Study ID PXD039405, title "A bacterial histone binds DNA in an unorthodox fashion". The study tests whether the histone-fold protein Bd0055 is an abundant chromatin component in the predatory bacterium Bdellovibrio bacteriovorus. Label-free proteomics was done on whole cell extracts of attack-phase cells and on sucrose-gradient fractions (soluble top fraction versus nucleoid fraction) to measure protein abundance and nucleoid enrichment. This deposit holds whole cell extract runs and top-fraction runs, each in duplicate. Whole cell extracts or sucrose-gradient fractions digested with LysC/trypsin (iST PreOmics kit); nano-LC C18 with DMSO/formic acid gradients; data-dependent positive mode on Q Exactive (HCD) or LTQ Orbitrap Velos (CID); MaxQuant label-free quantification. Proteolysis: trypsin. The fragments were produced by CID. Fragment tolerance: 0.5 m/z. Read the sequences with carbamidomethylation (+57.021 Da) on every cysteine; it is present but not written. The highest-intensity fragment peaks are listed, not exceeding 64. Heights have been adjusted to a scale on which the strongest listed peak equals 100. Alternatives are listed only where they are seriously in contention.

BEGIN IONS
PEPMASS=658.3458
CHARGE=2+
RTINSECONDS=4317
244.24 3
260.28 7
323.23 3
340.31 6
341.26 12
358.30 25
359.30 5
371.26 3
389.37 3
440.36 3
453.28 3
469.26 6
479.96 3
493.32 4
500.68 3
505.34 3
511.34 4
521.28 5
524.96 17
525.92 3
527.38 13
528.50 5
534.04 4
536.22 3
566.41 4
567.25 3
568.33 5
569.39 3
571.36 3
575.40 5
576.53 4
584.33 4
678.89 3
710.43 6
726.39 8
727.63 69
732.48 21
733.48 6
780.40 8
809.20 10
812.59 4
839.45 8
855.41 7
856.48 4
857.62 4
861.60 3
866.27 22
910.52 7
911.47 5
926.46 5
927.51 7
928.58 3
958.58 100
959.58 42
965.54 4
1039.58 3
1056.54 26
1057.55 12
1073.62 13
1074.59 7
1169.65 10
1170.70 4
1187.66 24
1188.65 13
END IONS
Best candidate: KNDPEPVFEIK
Conf.: confident
Molecular formula: C60H94N14O19 | Monoisotopic mass: 1314.6820 Da | Error: -3.7 ppm | Explained intensity: 60% | Cleavages seen: 9 of 10 | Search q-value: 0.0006 | Neutral mass: 1314.677 Da | Order not fixed by the main ion series: P6-V7
Ion assignments: 260.28 y2; 340.31 b3-H2O; 341.26 b3-NH3 or b6++; 358.30 b3; 359.30 b3 M+1; 371.26 y3-H2O; 389.37 y3; 479.96 y8++; 536.22 y4; 566.41 b5-H2O; 584.33 b5; 732.48 y6; 733.48 y6 M+1; 780.40 b7; 861.60 y7; 910.52 b8-NH3; 911.47 b8-NH3 M+1; 927.51 b8; 928.58 b8 M+1; 958.58 y8; 959.58 y8 M+1; 1039.58 b9-NH3; 1056.54 b9; 1057.55 b9 M+1; 1073.62 y9; 1074.59 y9 M+1; 1169.65 b10; 1187.66 y10; 1188.65 y10 M+1